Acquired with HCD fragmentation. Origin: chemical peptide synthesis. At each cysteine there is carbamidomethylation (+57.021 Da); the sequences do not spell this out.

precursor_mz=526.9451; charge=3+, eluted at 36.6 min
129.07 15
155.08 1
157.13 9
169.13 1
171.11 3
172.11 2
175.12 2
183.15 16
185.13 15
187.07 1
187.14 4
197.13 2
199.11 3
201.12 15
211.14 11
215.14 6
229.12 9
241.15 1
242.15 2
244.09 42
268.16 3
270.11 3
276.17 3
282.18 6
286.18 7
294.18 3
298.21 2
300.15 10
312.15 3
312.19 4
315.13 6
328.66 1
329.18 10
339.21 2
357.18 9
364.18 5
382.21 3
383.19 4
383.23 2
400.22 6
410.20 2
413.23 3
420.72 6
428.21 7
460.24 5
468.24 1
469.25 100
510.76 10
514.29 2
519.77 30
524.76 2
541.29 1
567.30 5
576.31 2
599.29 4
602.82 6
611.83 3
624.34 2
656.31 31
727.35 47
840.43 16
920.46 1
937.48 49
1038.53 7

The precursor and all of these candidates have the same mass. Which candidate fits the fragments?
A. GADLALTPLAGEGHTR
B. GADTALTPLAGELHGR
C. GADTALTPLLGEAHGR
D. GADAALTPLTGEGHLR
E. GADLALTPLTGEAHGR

Best fit: A
Looking at matched b and y ions, we get 20 for A, 4 for B, 4 for C, 4 for D and 16 for E.

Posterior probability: 99%
Ion assignments:
129.07 → b(2)
157.13 → int LA-CO
171.11 → int TP-CO
175.12 → y(1)
183.15 → int PL-CO
185.13 → int LA
187.07 → int AD
187.14 → int LT-CO
197.13 → int LT-H2O
199.11 → int TP
201.12 → int DL-CO
211.14 → int PL
215.14 → int LT
229.12 → int DL
242.15 → int LAG
244.09 → b(3)
268.16 → int ALT-H2O
276.17 → y(2)
282.18 → int PLA
286.18 → int ALT
294.18 → int LTP-H2O
298.21 → int LAL
300.15 → int ADL
312.19 → int LTP
315.13 → int AGEG
328.66 → y(6)++
329.18 → a(4)
357.18 → b(4)
364.18 → y(7)++
400.22 → a(5)
410.20 → b(5)-H2O
420.72 → y(8)++
428.21 → b(5)
460.24 → y(9)-H2O++
468.24 → int PLAGE
469.25 → y(9)++
510.76 → y(10)-H2O++
519.77 → y(10)++
541.29 → b(6)
567.30 → y(11)-H2O++
576.31 → y(11)++
599.29 → y(5)
602.82 → y(12)-H2O++
611.83 → y(12)++
624.34 → b(7)-H2O
656.31 → y(6)
727.35 → y(7)
840.43 → y(8)
920.46 → y(9)-NH3
937.48 → y(9)
1038.53 → y(10)